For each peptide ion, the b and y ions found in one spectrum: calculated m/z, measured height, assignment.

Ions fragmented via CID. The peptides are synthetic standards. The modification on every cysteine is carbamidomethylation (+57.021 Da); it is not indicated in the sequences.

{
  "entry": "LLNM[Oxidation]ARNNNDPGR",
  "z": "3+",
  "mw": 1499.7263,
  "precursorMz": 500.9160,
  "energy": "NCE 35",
  "msms": [[165.100,1,"y3^2"],[175.119,1,"y1"],[222.614,1,"y4^2"],[227.175,8,"b2"],[232.140,1,"y2"],[279.635,1,"y5^2"],[329.193,28,"y3"],[336.657,1,"y6^2"],[341.218,1,"b3"],[358.200,1,"b6^2"],[393.678,1,"y7^2"],[415.221,1,"b7^2"],[444.220,3,"y4"],[471.729,6,"y8^2"],[472.243,6,"b8^2"],[488.254,4,"b4"],[507.247,2,"y9^2"],[529.264,2,"b9^2"],[558.263,2,"y5"],[559.291,1,"b5"],[580.765,7,"y10^2"],[586.777,19,"b10^2"],[635.304,1,"b11^2"],[637.786,100,"y11^2"],[663.815,1,"b12^2"],[672.306,1,"y6"],[715.392,1,"b6"],[786.349,1,"y7"],[829.435,1,"b7"],[942.450,1,"y8"],[943.478,1,"b8"],[1172.548,1,"b10"]]
}

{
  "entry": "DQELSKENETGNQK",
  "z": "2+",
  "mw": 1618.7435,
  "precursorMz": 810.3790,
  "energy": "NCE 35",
  "msms": [[244.093,8,"b2"],[275.171,6,"y2"],[373.135,16,"b3"],[389.214,4,"y3"],[446.236,10,"y4"],[460.209,2,"y8^2"],[486.219,15,"b4"],[524.257,1,"y9^2"],[537.241,1,"b9^2"],[547.283,35,"y5"],[573.251,12,"b5"],[616.276,1,"b11^2"],[624.315,13,"y11^2"],[673.297,2,"b12^2"],[676.326,11,"y6"],[688.836,32,"y12^2"],[701.346,9,"b6"],[737.326,25,"b13^2"],[752.866,100,"y13^2"],[790.369,42,"y7"],[830.389,16,"b7"],[919.412,58,"y8"],[944.432,4,"b8"],[1047.506,35,"y9"],[1073.475,25,"b9"],[1134.539,79,"y10"],[1174.522,7,"b10"],[1231.544,8,"b11"],[1247.623,27,"y11"],[1345.587,10,"b12"],[1376.665,9,"y12"],[1473.645,5,"b13"]]
}

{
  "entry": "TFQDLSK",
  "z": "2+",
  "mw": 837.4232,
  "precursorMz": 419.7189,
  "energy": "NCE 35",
  "msms": [[147.113,2,"y1"],[234.145,3,"y2"],[249.123,26,"b2"],[295.661,1,"y5^2"],[347.229,4,"y3"],[369.195,5,"y6^2"],[377.182,2,"b3"],[462.256,9,"y4"],[492.209,3,"b4"],[590.314,100,"y5"],[605.293,2,"b5"],[692.325,5,"b6"],[737.383,5,"y6"]]
}

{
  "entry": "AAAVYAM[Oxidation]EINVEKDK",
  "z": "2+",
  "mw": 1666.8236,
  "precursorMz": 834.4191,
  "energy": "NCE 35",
  "msms": [[262.140,15,"y2"],[313.187,17,"b4"],[390.235,24,"y3"],[423.240,2,"y7^2"],[476.250,22,"b5"],[519.277,48,"y4"],[547.287,18,"b6"],[561.279,5,"y9^2"],[596.798,11,"y10^2"],[618.346,26,"y5"],[678.329,95,"y11^2"],[694.323,10,"b7"],[727.863,60,"y12^2"],[732.389,67,"y6"],[761.366,10,"b14^2"],[763.382,69,"y13^2"],[798.901,13,"y14^2"],[823.365,18,"b8"],[845.473,42,"y7"],[936.450,25,"b9"],[974.515,46,"y8"],[1050.492,14,"b10"],[1121.551,60,"y9"],[1149.561,46,"b11"],[1192.588,100,"y10"],[1278.604,22,"b12"],[1355.651,95,"y11"],[1406.698,9,"b13"],[1454.720,6,"y12"],[1521.725,36,"b14"],[1525.757,1,"y13"]]
}

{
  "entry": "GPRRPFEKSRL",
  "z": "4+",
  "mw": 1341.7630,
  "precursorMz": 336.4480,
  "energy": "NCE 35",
  "msms": [[132.102,5,"y1"],[155.081,1,"b2"],[156.095,1,"b3^2"],[156.433,1,"b4^3"],[168.448,1,"y4^3"],[188.121,5,"y3^2"],[211.462,2,"y5^3"],[234.146,31,"b4^2"],[237.806,1,"b6^3"],[252.169,12,"y4^2"],[280.821,4,"b7^3"],[282.672,3,"b5^2"],[288.203,16,"y2"],[292.836,6,"y7^3"],[311.183,1,"b3"],[316.690,2,"y5^2"],[323.519,25,"b8^3"],[344.870,2,"y8^3"],[352.530,3,"b9^3"],[356.206,55,"b6^2"],[375.235,98,"y3"],[390.224,5,"y6^2"],[396.904,1,"y9^3"],[420.727,100,"b7^2"],[429.254,27,"y10^3"],[438.751,20,"y7^2"],[467.284,4,"b4"],[484.775,74,"b8^2"],[503.330,8,"y4"],[528.291,1,"b9^2"],[564.336,1,"b5"],[632.373,1,"y5"],[711.405,1,"b6"],[779.441,1,"y6"]]
}

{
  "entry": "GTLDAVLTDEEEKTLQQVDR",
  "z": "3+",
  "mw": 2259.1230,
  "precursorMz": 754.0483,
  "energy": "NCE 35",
  "msms": [[259.140,1,"y4^2"],[272.160,1,"b3"],[290.146,2,"y2"],[323.169,1,"y5^2"],[387.187,3,"b4"],[389.214,1,"y3"],[430.235,1,"y7^2"],[458.225,5,"b5"],[494.283,2,"y8^2"],[517.273,5,"y4"],[557.293,10,"b6"],[623.325,3,"y10^2"],[645.331,19,"y5"],[670.377,7,"b7"],[687.847,4,"y11^2"],[701.341,15,"b13^2"],[745.360,22,"y12^2"],[758.416,1,"y6"],[771.425,3,"b8"],[795.884,53,"y13^2"],[808.407,3,"b15^2"],[852.426,100,"y14^2"],[859.463,2,"y7"],[872.436,3,"b16^2"],[886.452,1,"b9"],[901.960,54,"y15^2"],[936.465,3,"b17^2"],[937.479,33,"y16^2"],[986.000,2,"b18^2"],[987.558,1,"y8"],[994.992,49,"y17^2"],[1015.494,1,"b10"],[1043.513,3,"b19^2"],[1051.534,19,"y18^2"],[1116.601,1,"y9"],[1144.537,1,"b11"],[1245.643,1,"y10"],[1273.579,1,"b12"],[1374.686,1,"y11"],[1401.674,1,"b13"],[1502.722,1,"b14"],[1615.806,1,"b15"]]
}

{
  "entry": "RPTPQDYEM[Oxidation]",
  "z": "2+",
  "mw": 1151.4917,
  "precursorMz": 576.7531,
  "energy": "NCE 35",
  "msms": [[166.053,10,"y1"],[254.161,47,"b2"],[295.096,20,"y2"],[348.177,1,"b6^2"],[355.209,39,"b3"],[429.709,2,"b7^2"],[452.262,2,"b4"],[458.159,26,"y3"],[494.230,21,"b8^2"],[580.320,1,"b5"],[695.347,39,"b6"],[701.245,2,"y5"],[798.297,42,"y6"],[858.410,66,"b7"],[899.345,36,"y7"],[987.453,100,"b8"],[996.398,1,"y8"]]
}